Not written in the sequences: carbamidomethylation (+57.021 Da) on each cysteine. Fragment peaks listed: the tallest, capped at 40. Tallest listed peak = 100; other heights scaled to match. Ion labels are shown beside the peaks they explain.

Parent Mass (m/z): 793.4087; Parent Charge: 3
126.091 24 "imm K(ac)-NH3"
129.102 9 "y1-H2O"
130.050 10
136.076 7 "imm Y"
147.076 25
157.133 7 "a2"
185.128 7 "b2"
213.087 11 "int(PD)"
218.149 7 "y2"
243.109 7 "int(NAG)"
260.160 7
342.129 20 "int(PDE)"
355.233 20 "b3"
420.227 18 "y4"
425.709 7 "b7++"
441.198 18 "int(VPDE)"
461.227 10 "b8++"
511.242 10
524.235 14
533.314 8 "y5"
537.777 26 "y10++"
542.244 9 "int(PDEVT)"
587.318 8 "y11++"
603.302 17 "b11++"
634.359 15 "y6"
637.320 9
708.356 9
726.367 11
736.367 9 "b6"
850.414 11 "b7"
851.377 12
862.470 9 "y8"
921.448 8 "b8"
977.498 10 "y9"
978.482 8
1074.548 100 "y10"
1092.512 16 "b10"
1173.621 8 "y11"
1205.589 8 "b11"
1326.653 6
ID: LAK(ac)SYMNAGNLVPDEVTIAMAK
P(correct): 0.98
Chemical formula: C104H172N26O33S2
Error: +0.9 ppm
Share of listed intensity explained: 78%
Cleavages seen: 14 of 21
Species: Streptomyces coelicolor
Observed mass: 2377.204 Da
Residues whose order the peaks leave open: L1-A2, S4-M6, G9-N10, E15-V16, A19-M20, A21-K22

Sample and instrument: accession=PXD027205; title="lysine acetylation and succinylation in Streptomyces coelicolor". The sample analysed here came from Streptomyces coelicolor. Recorded for this sample: strain: M145; material: mycelium cells; medium: TSB with 50 mM glucose; time: log phase, 2 days. Protein cleavage by trypsin. Instrument: Q Exactive HF-X (fragmentation by HCD).